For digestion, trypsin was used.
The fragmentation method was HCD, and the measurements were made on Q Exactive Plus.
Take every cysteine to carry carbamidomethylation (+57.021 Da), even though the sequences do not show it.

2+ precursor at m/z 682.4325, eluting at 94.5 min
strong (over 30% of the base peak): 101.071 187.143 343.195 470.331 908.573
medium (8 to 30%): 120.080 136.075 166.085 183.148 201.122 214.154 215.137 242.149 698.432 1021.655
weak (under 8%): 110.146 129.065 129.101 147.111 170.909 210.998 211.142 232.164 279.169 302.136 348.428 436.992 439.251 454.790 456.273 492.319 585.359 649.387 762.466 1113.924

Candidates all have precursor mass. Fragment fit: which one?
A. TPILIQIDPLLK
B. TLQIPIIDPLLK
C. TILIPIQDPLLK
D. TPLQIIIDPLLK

The answer is TLQIPIIDPLLK, option B. Compare the matched b and y ions: 4 for A, 10 for B, 4 for C and 4 for D.

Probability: 99%
Ions assigned:
* 147.111 = y1
* 470.331 = y4
* 585.359 = y5
* 698.432 = y6
* 908.573 = y8
* 454.790 = y8^2+
* 1021.655 = y9
* 215.137 = b2
* 343.195 = b3
* 456.273 = b4
* 129.101 = y1-18
* 439.251 = b4-17
* 649.387 = b6-17
* 762.466 = b7-17
* 187.143 = a2
* 183.148 = int IP-28
* 211.142 = int IP
* 214.154 = int LQ-28
* 242.149 = int LQ
* 101.071 = imm Q